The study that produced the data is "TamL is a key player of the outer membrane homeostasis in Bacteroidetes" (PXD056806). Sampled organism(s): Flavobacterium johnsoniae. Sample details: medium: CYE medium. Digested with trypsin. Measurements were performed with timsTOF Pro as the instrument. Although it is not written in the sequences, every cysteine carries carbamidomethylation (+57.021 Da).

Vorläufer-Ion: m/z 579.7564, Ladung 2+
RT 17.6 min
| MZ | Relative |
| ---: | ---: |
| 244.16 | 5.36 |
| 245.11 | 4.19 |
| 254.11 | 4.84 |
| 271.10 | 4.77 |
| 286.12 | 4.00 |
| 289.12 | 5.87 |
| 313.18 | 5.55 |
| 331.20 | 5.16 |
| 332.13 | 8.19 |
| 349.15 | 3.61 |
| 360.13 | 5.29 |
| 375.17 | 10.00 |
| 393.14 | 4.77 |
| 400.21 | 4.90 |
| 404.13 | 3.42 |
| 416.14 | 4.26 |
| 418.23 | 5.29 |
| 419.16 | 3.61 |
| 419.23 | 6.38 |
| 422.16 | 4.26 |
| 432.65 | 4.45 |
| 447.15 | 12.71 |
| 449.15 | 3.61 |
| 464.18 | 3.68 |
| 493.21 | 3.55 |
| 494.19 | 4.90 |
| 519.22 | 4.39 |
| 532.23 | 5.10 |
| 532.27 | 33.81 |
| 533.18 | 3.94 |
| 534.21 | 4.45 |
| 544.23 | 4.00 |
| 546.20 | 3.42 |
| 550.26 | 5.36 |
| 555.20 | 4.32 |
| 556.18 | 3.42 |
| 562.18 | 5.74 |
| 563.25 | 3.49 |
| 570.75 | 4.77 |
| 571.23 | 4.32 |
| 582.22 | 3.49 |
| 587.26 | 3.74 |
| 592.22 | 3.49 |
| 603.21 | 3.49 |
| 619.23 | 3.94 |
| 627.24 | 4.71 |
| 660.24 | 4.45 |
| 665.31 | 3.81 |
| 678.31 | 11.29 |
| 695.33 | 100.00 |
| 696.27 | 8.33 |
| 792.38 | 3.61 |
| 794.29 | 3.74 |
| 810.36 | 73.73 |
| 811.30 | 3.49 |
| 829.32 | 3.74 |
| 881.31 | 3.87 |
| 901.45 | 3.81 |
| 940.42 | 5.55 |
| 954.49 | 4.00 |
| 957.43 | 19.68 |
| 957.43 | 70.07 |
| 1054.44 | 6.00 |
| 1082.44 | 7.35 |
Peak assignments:
244.16 → y2
271.10 → int NSS-H2O
289.12 → int NSS
313.18 → y3-H2O
331.20 → y3
332.13 → b3-NH3
349.15 → b3
393.14 → int DYN
418.23 → y4
447.15 → b4-NH3
464.18 → b4
532.27 → y5
570.75 → precursor-H2O 2+
627.24 → b5
678.31 → y6-NH3
695.33 → y6
810.36 → y7
957.43 → y8
1054.44 → y9-NH3
Assignment: SNFDYNSSPK, confident
Monoisotopic mass: 1157.4989 Da
Mass error: -0.6 ppm
Cleavages seen: 7 of 9
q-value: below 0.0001
Protein: Protein involved in gliding motility SprA (SAMN05444388_101261, A0A1M5G5I4)
Taxon: Flavobacterium johnsoniae
Stretches of unproven order: S1-N2, P9-K10